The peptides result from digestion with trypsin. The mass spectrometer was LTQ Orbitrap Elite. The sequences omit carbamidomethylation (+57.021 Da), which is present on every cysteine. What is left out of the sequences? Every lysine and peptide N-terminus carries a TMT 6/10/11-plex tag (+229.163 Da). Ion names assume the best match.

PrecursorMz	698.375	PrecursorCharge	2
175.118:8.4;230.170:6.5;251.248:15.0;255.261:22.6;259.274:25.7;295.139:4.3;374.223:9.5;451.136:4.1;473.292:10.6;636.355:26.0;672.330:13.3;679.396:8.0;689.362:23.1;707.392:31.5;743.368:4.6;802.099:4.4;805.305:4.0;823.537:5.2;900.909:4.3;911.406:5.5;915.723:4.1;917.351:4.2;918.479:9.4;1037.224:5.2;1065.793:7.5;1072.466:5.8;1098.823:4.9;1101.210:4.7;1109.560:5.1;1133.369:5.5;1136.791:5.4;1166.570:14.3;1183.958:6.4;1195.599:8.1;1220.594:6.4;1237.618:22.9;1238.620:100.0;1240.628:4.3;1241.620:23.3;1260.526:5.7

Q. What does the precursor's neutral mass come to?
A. By the relation M = (m/z − 1.00728) × 2, M is 1394.735 Da.

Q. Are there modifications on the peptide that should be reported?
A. The answer is no.

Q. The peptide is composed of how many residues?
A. Peptide length = 12 residues.

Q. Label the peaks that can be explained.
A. 175.118: y1+, 689.362: y7+, 1109.560: y11+, 374.223: b2+, 473.292: b3+, 636.355: b4+, 707.392: b5+, 918.479: b8+, 672.330: y7-NH3+, 743.368: y8-NH3+, 679.396: a5+, 230.170: tag ion

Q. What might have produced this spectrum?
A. GSVYAPGGTTTR (confidence 99%)

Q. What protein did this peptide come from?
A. IF rod domain-containing protein (MGAL_10B045472, A0A8B6FYZ0), residues 502 to 513.